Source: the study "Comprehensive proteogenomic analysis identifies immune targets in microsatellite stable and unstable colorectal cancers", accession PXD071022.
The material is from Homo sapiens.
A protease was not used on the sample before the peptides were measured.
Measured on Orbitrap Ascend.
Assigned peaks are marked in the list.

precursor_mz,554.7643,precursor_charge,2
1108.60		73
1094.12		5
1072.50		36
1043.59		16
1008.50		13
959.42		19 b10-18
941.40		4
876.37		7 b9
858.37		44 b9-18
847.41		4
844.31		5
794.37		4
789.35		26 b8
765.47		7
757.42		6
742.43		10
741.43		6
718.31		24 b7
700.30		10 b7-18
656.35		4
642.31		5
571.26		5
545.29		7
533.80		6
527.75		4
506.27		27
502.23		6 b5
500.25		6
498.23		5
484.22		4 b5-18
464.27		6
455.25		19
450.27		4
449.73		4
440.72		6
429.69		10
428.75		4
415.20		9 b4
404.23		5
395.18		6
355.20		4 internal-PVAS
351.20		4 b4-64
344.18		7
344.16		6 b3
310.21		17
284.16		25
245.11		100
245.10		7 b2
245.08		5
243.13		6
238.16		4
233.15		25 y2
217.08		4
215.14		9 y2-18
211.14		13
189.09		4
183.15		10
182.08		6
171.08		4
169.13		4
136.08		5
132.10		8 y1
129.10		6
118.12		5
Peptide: M(+15.99)PVASSEASTL
Match probability: 98%
Formula: C45H77N11O19S; Theoretical neutral mass: 1107.5118 Da; Mass error: +2.0 ppm; Bond coverage: 8 of 10; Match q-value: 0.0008; Protein's organism: Homo sapiens; Precursor neutral mass: 1107.514 Da